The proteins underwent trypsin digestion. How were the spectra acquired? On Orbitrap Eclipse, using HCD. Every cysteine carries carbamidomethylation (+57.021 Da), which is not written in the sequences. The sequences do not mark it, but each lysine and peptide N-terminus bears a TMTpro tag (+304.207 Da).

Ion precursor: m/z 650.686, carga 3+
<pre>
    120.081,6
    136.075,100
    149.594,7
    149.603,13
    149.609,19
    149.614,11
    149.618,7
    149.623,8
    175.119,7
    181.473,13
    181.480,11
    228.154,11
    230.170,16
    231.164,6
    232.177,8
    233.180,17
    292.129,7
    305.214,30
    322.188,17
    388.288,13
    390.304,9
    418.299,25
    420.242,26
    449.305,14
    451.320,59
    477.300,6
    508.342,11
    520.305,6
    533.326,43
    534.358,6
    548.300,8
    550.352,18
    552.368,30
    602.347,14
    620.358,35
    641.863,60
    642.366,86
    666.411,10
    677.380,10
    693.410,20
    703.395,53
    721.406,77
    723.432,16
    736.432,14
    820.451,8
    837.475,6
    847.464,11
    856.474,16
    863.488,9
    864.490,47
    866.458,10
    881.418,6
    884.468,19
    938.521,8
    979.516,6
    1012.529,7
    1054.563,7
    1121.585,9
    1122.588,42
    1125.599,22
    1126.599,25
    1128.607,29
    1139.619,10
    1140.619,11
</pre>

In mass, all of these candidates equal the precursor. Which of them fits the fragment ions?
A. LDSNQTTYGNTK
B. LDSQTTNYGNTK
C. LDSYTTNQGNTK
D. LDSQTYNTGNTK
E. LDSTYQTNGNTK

Answer: E (LDSTYQTNGNTK). Matching b and y ions: 7 for A, 7 for B, 8 for C, 9 for D and 12 for E.

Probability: 99%
Fragment assignments: 451.320: y(1), 552.368: y(2), 666.411: y(3), 723.432: y(4), 837.475: y(5), 938.521: y(6), 418.299: b(1), 533.326: b(2), 620.358: b(3), 721.406: b(4), 884.468: b(5), 1012.529: b(6), 534.358: y(2)-H2O, 820.451: y(5)-NH3, 602.347: b(3)-H2O, 703.395: b(4)-H2O, 866.458: b(5)-H2O, 390.304: a(1), 693.410: a(4), 856.474: a(5), 292.129: int. YQ, 136.075: Y immonium, 305.214: cleaved tag